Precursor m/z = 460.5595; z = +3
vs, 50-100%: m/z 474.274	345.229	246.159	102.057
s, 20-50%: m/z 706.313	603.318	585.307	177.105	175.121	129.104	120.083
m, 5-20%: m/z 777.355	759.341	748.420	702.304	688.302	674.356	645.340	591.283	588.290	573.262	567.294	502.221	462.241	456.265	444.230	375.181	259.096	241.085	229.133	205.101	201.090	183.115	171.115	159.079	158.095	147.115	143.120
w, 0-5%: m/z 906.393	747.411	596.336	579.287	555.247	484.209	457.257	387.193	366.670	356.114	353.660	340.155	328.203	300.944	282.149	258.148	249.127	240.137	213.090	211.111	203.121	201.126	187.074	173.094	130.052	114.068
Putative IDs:
  GFKEEDAEEVAR: 99%
Bonds covered: 9 of 11 | Measured neutral mass: 1378.657 Da | Order not fixed by the main ion series: G1-F2, K3-E4
Peaks accounted for:
102.057	imm E
120.083	imm F
143.120	internal-VA-CO
158.095	y_1-NH3
159.079	internal-DA-CO
171.115	internal-VA
173.094	internal-AE-CO
175.121	y_1
177.105	a_2
187.074	internal-DA
201.090	internal-AE
205.101	b_2
229.133	y_2-NH3
240.137	internal-KE-H2O
241.085	internal-EE-H2O
246.159	y_2
258.148	internal-KE
259.096	internal-EE
328.203	y_3-NH3
345.229	y_3
353.660	b_6²⁺
387.193	internal-KEE
444.230	b_4-H2O
456.265	y_4-H2O
462.241	b_4
474.274	y_4
502.221	internal-KEED
579.287	y_10-H2O²⁺
585.307	y_5-H2O
588.290	y_10²⁺
591.283	b_5
603.318	y_5
674.356	y_6
688.302	b_6-H2O
706.313	b_6
759.341	b_7-H2O
777.355	b_7
906.393	b_8

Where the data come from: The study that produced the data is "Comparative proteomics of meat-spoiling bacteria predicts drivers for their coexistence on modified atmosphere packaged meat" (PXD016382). Sample details: material: bacterial cells; medium: meat simulation medium; time: exponential growth phase. Enzymatic digestion was performed using trypsin. Data were collected with HCD fragmentation on Q Exactive HF-X.